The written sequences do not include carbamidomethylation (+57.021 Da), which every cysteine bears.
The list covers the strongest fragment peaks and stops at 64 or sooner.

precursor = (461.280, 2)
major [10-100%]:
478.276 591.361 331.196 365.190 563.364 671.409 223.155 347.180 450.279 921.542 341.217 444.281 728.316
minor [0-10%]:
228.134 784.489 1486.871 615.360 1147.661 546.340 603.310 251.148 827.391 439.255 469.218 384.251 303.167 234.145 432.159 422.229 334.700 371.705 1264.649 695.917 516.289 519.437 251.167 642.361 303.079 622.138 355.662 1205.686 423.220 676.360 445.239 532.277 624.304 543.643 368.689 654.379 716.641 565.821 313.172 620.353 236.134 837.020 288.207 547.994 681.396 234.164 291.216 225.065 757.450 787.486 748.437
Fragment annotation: 223.155 a2; 228.134 int(IN); 234.145 y2; 251.148 b2; 331.196 y3; 341.217 int(INL); 347.180 b3-H2O; 365.190 b3; 444.281 y4; 450.279 a4; 478.276 b4; 563.364 a5; 591.361 b5; 654.379 y6-NH3; 671.409 y6; 784.489 y7
Candidate: HINLIPSK, almost certain
Calculated mass: 920.5444 Da
Backbone bonds with an ion: 6 of 7
From protein: Heat shock protein HSP 90-alpha (Hsp90aa1, P07901)
Location: 77-84
Protein's organism: Mus musculus
Precursor neutral mass: 920.545 Da
Peptide ends: one end was not made by the enzyme
Order not fixed by the main ion series: S7-K8

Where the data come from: Sample origin: Mus musculus. Peptides were produced with trypsin as the protease. Data acquired on timsTOF Pro. The peak lists were processed by MaxQuant, which moves fragments of known charge to their 1+ m/z.